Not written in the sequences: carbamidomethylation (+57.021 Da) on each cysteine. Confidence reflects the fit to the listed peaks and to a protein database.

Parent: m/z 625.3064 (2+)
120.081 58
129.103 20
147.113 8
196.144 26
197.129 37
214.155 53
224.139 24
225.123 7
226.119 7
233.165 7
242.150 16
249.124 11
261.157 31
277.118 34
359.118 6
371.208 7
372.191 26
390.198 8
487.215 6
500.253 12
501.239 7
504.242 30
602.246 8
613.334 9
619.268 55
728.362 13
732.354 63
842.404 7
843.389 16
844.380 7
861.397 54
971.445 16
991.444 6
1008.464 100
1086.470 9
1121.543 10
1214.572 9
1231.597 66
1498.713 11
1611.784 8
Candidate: QLFEIDNENK [confident]
Elemental formula: C54H84N14O20
Calculated monoisotopic mass: 1248.5986 Da
Matched intensity: 80%
Taxon: Trichoplusia ni
Residues the ladder does not order: none
Assigned peaks: 147.113 y1 | 261.157 y2 | 390.198 y3 | 504.242 y4 | 619.268 y5 | 732.354 y6 | 861.397 y7 | 1008.464 y8 | 1121.543 y9 | 242.150 b2 | 129.103 y1-H2O | 487.215 y4-NH3 | 602.246 y5-NH3 | 991.444 y8-NH3 | 224.139 b2-H2O | 225.123 b2-NH3 | 371.208 b3-H2O | 372.191 b3-NH3 | 500.253 b4-H2O | 501.239 b4-NH3 | 613.334 b5-H2O | 728.362 b6-H2O | 842.404 b7-H2O | 843.389 b7-NH3 | 971.445 b8-H2O | 1086.470 b9-NH3 | 214.155 a2 | 249.124 int FE-CO | 277.118 int FE | 359.118 int DNE | 120.081 imm F

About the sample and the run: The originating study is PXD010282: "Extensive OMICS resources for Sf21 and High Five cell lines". The study's record names Spodoptera frugiperda and Trichoplusia ni. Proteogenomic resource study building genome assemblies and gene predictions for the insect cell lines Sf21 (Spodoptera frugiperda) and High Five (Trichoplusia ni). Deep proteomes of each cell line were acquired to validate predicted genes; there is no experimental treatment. Protease for the digest: trypsin. Where isotope peaks gave a fragment's charge, it was converted to its singly charged m/z.